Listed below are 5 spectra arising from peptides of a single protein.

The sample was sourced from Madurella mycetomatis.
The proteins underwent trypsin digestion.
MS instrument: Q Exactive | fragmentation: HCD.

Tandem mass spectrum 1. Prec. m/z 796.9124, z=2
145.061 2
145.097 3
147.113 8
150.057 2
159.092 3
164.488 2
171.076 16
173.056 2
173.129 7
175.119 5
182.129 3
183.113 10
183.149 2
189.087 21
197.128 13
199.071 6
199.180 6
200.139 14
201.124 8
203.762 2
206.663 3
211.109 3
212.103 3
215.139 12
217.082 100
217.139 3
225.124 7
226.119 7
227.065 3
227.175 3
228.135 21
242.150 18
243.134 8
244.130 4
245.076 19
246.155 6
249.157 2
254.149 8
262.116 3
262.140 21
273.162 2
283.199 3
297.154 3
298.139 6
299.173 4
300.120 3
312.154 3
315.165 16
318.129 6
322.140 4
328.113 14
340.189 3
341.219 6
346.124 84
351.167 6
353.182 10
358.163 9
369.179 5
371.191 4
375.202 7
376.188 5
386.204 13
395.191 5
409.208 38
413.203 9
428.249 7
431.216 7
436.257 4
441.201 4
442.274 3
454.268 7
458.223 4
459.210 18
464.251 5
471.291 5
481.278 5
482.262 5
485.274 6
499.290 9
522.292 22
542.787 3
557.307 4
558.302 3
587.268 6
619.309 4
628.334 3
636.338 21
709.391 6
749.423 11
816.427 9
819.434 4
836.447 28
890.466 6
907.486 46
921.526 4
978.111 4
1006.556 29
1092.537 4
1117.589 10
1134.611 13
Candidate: TDELQVASLNLFDK
Confidence: near certain, 99%
Peak labels: 147.113 [y1], 262.140 [y2], 409.208 [y3], 522.292 [y4], 636.338 [y5], 749.423 [y6], 836.447 [y7], 907.486 [y8], 1006.556 [y9], 1134.611 [y10], 217.082 [b2], 346.124 [b3], 459.210 [b4], 587.268 [b5], 244.130 [y2-H2O], 619.309 [y5-NH3], 819.434 [y7-NH3], 890.466 [y8-NH3], 1117.589 [y10-NH3], 199.071 [b2-H2O], 328.113 [b3-H2O], 441.201 [b4-H2O], 189.087 [a2], 318.129 [a3], 431.216 [a4], 173.129 [int. SL-CO], 183.113 [int. SL-H2O], 200.139 [int. QV-CO], 201.124 [int. SL], 215.139 [int. EL-CO], 225.124 [int. EL-H2O], 227.065 [int. DE-H2O], 228.135 [int. QV], 242.150 [int. LQ], 243.134 [int. EL], 245.076 [int. DE], 297.154 [int. SLN-H2O], 299.173 [int. QVA], 315.165 [int. SLN], 341.219 [int. LQV], 353.182 [int. ELQ-H2O], 358.163 [int. DEL], 371.191 [int. ELQ], 375.202 [int. NLF], 376.188 [int. LFD], 386.204 [int. QVAS], 428.249 [int. SLNL]

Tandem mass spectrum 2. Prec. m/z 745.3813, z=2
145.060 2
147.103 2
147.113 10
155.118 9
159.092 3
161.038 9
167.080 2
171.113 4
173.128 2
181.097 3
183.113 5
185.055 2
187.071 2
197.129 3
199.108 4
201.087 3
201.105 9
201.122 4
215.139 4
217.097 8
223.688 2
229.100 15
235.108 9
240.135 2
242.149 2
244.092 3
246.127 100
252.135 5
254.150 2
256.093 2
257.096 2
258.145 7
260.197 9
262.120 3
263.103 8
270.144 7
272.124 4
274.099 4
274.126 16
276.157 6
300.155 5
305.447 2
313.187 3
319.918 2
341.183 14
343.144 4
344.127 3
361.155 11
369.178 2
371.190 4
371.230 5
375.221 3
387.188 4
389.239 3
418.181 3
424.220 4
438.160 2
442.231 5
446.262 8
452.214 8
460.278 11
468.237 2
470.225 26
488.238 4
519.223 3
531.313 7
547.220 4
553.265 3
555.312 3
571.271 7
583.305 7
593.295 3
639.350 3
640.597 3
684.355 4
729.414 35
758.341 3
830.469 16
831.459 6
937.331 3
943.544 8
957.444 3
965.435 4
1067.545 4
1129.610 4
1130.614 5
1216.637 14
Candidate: C[+57.0215]LSGEITPTAAEIK
Confidence: near certain, 99%
Peak labels: 147.113 [y1], 260.197 [y2], 389.239 [y3], 460.278 [y4], 531.313 [y5], 729.414 [y7], 830.469 [y8], 943.544 [y9], 1129.610 [y11], 1216.637 [y12], 274.126 [b2], 361.155 [b3], 418.181 [b4], 547.220 [b5], 371.230 [y3-H2O], 343.144 [b3-H2O], 246.127 [a2], 519.223 [a5], 145.060 [int. SG], 171.113 [int. TP-CO], 173.128 [int. LS-CO], 181.097 [int. TP-H2O], 183.113 [int. LS-H2O], 187.071 [int. GE], 197.129 [int. IT-H2O], 199.108 [int. TP], 201.087 [int. AE], 201.122 [int. LS], 215.139 [int. IT], 240.135 [int. LSG-H2O], 252.135 [int. PTA-H2O], 258.145 [int. LSG], 270.144 [int. PTA], 272.124 [int. AAE], 300.155 [int. GEI], 341.183 [int. PTAA], 371.190 [int. TPTA], 387.188 [int. LSGE], 470.225 [int. PTAAE], 583.305 [int. PTAAEI], 1130.614 [y11 M+1]

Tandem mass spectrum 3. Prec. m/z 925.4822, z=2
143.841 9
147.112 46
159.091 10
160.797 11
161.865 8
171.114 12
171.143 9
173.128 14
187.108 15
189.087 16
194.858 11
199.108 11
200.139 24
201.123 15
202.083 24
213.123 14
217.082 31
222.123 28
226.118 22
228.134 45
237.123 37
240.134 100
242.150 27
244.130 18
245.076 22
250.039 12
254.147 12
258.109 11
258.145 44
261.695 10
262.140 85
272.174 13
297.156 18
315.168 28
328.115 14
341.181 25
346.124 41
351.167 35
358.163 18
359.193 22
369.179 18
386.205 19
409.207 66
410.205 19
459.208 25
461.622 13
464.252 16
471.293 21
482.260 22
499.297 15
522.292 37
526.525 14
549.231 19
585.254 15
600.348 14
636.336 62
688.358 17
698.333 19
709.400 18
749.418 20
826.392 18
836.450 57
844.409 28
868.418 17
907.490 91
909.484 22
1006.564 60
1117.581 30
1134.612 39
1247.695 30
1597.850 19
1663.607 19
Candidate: EKTDELQVASLNLFDK
Confidence: near certain, 99%
Peak labels: 147.112 [y1], 262.140 [y2], 409.207 [y3], 522.292 [y4], 636.336 [y5], 749.418 [y6], 836.450 [y7], 907.490 [y8], 1006.564 [y9], 1134.612 [y10], 1247.695 [y11], 258.145 [b2], 359.193 [b3], 844.409 [b7], 244.130 [y2-H2O], 1117.581 [y10-NH3], 240.134 [b2-H2O], 341.181 [b3-H2O], 585.254 [b5-H2O], 698.333 [b6-H2O], 826.392 [b7-H2O], 171.114 [int. VA], 173.128 [int. SL-CO], 189.087 [int. TD-CO], 200.139 [int. QV-CO], 201.123 [int. SL], 217.082 [int. TD], 228.134 [int. QV], 242.150 [int. LQ], 245.076 [int. DE], 297.156 [int. SLN-H2O], 315.168 [int. SLN], 328.115 [int. TDE-H2O], 346.124 [int. TDE], 358.163 [int. DEL], 386.205 [int. QVAS], 459.208 [int. TDEL]

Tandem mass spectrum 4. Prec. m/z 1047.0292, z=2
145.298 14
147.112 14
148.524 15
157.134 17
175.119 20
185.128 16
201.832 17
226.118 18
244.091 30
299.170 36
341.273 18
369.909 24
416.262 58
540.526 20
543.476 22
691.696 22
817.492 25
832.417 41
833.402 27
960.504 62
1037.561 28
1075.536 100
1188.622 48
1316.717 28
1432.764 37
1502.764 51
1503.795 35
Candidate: ALNEYADKLDKTEADQIR
Confidence: near certain, 99%
Peak labels: 175.119 [y1], 416.262 [y3], 832.417 [y7], 960.504 [y8], 1075.536 [y9], 1188.622 [y10], 1316.717 [y11], 185.128 [b2], 299.170 [b3], 157.134 [a2], 244.091 [int. NE]

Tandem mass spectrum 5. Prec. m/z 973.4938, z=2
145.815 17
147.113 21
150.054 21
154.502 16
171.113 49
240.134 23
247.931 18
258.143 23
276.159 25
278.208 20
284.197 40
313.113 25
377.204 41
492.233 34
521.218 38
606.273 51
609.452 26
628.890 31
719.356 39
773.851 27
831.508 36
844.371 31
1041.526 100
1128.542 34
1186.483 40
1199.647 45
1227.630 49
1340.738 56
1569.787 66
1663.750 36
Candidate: AVIETANRADSVLNDTEK
Confidence: near certain, 99%
Peak labels: 147.113 [y1], 276.159 [y2], 377.204 [y3], 492.233 [y4], 606.273 [y5], 719.356 [y6], 171.113 [b2], 284.197 [b3], 1041.526 [b10], 1227.630 [b12], 1569.787 [b15], 258.143 [y2-H2O]

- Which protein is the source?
  Iron-sulfur cluster biogenesis chaperone, mitochondrial (MMYC01_204400, A0A175WA11).

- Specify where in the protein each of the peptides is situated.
  AVIETANRADSVLNDTEK (568-585), ALNEYADKLDKTEADQIR (586-603), CLSGEITPTAAEIK (616-629), EKTDELQVASLNLFDK (630-645), TDELQVASLNLFDK (632-645).

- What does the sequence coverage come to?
  66 of 670 residues (10%).